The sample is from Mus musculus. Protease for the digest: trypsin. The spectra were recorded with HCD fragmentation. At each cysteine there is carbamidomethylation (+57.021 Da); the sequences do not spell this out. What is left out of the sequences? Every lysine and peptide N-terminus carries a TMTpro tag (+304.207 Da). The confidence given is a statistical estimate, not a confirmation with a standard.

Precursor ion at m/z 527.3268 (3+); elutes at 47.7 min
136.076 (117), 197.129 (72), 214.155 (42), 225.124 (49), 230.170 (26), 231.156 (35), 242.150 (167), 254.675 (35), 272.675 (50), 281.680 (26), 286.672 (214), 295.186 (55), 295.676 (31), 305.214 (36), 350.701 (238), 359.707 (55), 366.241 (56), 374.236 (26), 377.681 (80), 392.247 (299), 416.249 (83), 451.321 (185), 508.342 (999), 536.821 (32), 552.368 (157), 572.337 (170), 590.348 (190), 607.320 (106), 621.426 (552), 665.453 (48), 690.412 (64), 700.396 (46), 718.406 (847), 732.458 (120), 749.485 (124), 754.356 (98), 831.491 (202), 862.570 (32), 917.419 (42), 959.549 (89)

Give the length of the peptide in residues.
Length: 9 residues.

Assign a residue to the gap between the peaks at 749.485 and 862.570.
Spacing 113.085 -> leucine or isoleucine (L/I), residue mass 113.084.

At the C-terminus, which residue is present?
K, that is, lysine.

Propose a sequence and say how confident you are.
SPTQLQLGK - confident, 99%

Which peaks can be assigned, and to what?
y1 +K = 451.321, y2 +G = 508.342, y2^2 = 254.675, y3 +L = 621.426, y4 +Q = 749.485, y5 +L = 862.570, b1 +S = 392.247, b3 +PT = 590.348, b4 +Q = 718.406, b5 +L = 831.491, b6 +Q = 959.549, y4-NH3 = 732.458, b3-H2O = 572.337, b4-H2O = 700.396, a4 = 690.412, int QL-CO = 214.155, int QL = 242.150, tag ion = 305.214

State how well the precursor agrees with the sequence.
m/z calculated: 527.3270. Resulting error: -0.3 ppm.

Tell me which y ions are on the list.
y1, y2, y3, y4 and y5.

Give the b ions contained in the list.
b1, b3, b4, b5 and b6.